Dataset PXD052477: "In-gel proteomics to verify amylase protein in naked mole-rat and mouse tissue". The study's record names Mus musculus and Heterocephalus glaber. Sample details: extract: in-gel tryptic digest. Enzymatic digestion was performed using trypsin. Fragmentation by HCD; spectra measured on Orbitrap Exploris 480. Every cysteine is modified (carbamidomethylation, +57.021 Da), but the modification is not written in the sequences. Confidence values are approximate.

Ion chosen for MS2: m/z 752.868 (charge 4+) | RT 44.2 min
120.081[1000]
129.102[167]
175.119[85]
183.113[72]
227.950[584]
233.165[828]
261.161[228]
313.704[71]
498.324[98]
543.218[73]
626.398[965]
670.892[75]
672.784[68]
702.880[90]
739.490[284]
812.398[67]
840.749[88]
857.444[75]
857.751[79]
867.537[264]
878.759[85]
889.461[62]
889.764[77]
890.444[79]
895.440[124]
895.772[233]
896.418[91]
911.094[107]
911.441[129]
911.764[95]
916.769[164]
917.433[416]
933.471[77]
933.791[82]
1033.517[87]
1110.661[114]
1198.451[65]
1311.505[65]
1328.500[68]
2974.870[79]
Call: FLNNSTEHQCMLEFM[Oxidation]DKQLPGIIAR (80%); or FLNNSTEHQCM[Oxidation]LEFMDKQLPGIIAR (15%)
The peaks do not settle the modification site.
Protein's organism: Heterocephalus glaber
Ions assigned for the first candidate: y1 (175.119); y6 (626.398); y6²⁺ (313.704); y7 (739.490); y8 (867.537); y9²⁺ (498.324); y10 (1110.661); y12²⁺ (702.880); y15²⁺ (889.461); y17²⁺ (1033.517); y21³⁺ (840.749); y22³⁺ (878.759); y23³⁺ (916.769); b2 (261.161); y12-CH4SO²⁺ (670.892); b11-H2O²⁺ (672.784); a2 (233.165); immonium F (120.081)